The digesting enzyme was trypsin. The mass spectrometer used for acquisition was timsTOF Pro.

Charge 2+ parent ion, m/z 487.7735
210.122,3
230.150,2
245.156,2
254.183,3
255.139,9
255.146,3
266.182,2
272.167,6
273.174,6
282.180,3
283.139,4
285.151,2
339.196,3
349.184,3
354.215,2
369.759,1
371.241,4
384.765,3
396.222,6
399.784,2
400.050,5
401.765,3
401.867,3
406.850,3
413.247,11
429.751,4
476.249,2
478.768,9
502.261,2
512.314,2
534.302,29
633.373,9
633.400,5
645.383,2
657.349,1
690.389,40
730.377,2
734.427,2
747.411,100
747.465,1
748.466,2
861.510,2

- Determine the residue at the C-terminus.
  That is arginine (R).

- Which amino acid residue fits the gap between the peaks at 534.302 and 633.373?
  The two peaks differ by 99.071; this matches valine (V), residue mass 99.068.

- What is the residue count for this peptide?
  The peptide is 10 residues long.

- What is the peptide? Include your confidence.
  GGIGGVYVPR
Conf.: 99%

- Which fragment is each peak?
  {"210.122": "b3-H2O", "255.146": "y2-NH3", "272.167": "y2", "285.151": "b4", "354.215": "y3-NH3", "371.241": "y3", "478.768": "precursor-H2O 2+", "534.302": "y4", "633.373": "y5", "690.389": "y6", "730.377": "y7-NH3", "747.411": "y7"}

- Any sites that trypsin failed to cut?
  It has none.

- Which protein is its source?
  Methylenetetrahydrofolate reductase (CCNA_02224, A0A0H3C9A8), residues 126 to 135.

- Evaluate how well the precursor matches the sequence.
  The calculated m/z is 487.7745, so the error is -2.1 ppm.